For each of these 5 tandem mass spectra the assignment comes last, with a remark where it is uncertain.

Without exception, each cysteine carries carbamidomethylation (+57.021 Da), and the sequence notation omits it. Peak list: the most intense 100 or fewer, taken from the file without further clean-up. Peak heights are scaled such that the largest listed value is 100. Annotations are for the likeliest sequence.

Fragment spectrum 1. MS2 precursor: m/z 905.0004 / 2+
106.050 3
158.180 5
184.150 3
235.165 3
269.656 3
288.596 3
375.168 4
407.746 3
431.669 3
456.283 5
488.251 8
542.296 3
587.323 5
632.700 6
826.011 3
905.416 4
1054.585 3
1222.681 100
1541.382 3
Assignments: y9 (1054.585), y11 (1222.681), b5 (488.251), b6 (587.323), internal SGVM (375.168)
Leading candidate: LSGVMVPAPIQDLEALR
Estimated probability: 60%

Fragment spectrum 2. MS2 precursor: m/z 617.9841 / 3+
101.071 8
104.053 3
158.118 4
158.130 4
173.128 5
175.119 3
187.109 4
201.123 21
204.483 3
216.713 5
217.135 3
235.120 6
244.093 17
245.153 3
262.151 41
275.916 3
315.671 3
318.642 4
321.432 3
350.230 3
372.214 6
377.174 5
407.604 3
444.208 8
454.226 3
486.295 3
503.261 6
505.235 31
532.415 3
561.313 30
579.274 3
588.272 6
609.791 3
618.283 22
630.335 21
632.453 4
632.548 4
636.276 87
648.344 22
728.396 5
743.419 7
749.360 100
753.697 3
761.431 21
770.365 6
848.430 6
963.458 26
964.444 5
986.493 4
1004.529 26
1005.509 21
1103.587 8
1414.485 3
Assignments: y1 (175.119), y2 (262.151), y3 (377.174), y4 (505.235), y5 (636.276), y5++ (318.642), y6 (749.360), y7 (848.430), y8 (963.458), b2 (235.120), b5 (561.313), b6 (648.344), b7 (761.431), b10 (1103.587), b6-H2O (630.335), b6-H2O++ (315.671), b7-H2O (743.419), b7-H2O++ (372.214), b9-H2O (986.493), internal SL-CO (173.128), internal VS (187.109), internal SL (201.123), internal QD (244.093), internal SLQD (444.208), imm(Q) (101.071), imm(M) (104.053)
Leading candidate: HPNIVSLQDVLMQDSR
Estimated probability: 99%

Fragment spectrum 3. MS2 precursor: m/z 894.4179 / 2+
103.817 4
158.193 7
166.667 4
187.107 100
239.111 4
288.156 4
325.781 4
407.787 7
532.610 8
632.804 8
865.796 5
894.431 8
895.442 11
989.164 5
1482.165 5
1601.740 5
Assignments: y13 (1601.740), b2 (187.107)
Leading candidate: VSRDMSGTYRCQTAR
Estimated probability: 60%

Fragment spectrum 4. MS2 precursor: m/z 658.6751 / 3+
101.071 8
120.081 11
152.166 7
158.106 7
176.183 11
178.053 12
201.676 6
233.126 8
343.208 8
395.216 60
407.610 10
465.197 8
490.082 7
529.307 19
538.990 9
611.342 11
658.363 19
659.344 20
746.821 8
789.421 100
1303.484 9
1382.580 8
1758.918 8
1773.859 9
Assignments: y3 (343.208), y5 (529.307), y7 (789.421), y7++ (395.216), b6 (611.342), imm(Q) (101.071)
Leading candidate: LVQAAQMLQSDPYSVPAR
Estimated probability: 60%

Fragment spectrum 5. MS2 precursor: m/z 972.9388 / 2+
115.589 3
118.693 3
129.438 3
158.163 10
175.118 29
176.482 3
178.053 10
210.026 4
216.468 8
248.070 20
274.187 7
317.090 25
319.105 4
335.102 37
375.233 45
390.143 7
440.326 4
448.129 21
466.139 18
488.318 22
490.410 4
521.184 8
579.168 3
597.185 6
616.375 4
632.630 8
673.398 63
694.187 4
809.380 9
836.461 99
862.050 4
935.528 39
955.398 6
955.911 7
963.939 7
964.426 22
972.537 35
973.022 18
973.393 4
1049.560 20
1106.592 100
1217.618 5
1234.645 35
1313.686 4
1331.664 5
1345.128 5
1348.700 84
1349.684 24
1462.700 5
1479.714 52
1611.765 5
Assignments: y1 (175.118), y2 (274.187), y3 (375.233), y4 (488.318), y5 (616.375), y6 (673.398), y7 (836.461), y8 (935.528), y9 (1049.560), y10 (1106.592), y11 (1234.645), y12 (1348.700), b2 (248.070), b3 (335.102), b4 (466.139), b5 (597.185), y11-NH3 (1217.618), y12-NH3 (1331.664), y13-NH3 (1462.700), b3-H2O (317.090), b4-H2O (448.129), b5-H2O (579.168), precursor-H2O++ (963.939), precursor-NH3++ (964.426)
Leading candidate: CSSMMNQGNVYGQITVR
Estimated probability: 99%

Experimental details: The biological material was derived from Homo sapiens. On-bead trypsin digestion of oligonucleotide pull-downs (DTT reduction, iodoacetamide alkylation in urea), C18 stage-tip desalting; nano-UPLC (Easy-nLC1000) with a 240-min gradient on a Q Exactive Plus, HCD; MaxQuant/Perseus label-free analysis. Protein cleavage by trypsin. The peak lists were processed by MaxQuant, which moves fragments of known charge to their 1+ m/z.